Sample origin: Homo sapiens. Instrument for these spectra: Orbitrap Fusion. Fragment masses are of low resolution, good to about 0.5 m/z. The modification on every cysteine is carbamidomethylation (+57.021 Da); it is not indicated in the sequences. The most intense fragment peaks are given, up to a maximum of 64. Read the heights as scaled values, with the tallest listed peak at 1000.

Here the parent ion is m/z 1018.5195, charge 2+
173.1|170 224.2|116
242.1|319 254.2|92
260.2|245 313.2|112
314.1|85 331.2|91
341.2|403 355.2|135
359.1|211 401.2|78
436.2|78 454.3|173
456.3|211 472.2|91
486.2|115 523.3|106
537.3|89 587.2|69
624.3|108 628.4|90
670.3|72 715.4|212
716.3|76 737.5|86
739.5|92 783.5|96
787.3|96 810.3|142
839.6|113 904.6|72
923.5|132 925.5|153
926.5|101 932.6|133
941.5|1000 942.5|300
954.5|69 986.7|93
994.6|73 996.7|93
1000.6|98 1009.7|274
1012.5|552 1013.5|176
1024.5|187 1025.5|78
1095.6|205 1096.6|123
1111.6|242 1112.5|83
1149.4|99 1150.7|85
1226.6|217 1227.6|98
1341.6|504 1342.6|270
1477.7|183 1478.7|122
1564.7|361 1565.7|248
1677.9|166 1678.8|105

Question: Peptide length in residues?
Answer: 20 residues.

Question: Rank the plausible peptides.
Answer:
#1 TASVLSK(+8.01)DDVAPESGDTTVK(+8.01) (very strong, 99%)

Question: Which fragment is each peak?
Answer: 941.5 = y(9) | 1012.5 = y(10) | 1341.6 = y(13) | 341.2 = b(4)-H2O | 1564.7 = y(15) | 242.1 = b(3)-H2O | 942.5 = y(9) isotope | 1009.7 = prec-H2O++ | 1342.6 = y(13) isotope | 1565.7 = y(15) isotope | 260.2 = b(3) | 1111.6 = y(11) | 1226.6 = y(12) | 715.4 = y(7) | 359.1 = b(4) | 456.3 = y(4) | 1095.6 = b(11) | 1024.5 = b(10) | 1477.7 = y(14) | 1013.5 = y(10) isotope | 454.3 = b(5)-H2O | 173.1 = b(2) | 1677.9 = y(16) | 925.5 = b(9) | 810.3 = b(8) | 355.2 = y(3) | 932.6 = y(18)++ or b(19)-H2O++ | 923.5 = y(9)-H2O or y(18)-H2O++ | 1096.6 = b(11) isotope | 1478.7 = y(14) isotope | 839.6 = y(16)++ | 1678.8 = y(16) isotope | 926.5 = b(9) isotope | 1227.6 = y(12) isotope | 254.2 = y(2) | 739.5 = y(14)++ | 472.2 = b(5) | 331.2 = a(4) | 628.4 = y(6) | 1112.5 = y(11) isotope | 1025.5 = b(10) isotope | 716.3 = y(7) isotope | 994.6 = y(10)-H2O

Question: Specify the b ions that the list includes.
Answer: b2, b3, b4, b5, b8, b9, b10 and b11.